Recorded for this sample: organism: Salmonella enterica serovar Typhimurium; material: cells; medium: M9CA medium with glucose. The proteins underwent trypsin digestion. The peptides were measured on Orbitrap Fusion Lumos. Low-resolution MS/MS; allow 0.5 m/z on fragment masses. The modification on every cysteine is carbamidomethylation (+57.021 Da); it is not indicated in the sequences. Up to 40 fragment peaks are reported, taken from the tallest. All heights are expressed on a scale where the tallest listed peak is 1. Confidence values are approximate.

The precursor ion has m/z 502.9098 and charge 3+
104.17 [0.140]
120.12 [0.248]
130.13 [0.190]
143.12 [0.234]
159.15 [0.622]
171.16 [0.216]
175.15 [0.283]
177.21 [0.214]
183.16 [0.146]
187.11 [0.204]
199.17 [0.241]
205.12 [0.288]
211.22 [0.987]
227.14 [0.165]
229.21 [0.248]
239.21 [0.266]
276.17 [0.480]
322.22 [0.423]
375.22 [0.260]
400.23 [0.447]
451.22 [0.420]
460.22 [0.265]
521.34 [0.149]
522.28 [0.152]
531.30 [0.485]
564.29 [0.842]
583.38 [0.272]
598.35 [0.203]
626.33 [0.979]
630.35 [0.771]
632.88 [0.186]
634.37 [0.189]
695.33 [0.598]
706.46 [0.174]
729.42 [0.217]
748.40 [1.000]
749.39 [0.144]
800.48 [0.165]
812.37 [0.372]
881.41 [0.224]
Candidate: RNEPEWMLEFR
How sure: confident
Modifications: none
Intensity explained: 40%
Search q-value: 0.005
Peak annotations: 626.33 is b5; 564.29 is y4; 159.15 is Imm-W; 695.33 is y5; 400.23 is b3; 322.22 is y2; 451.22 is y3; 812.37 is b6; 175.15 is y1; 120.12 is Imm-F; 881.41 is y6; 104.17 is Imm-M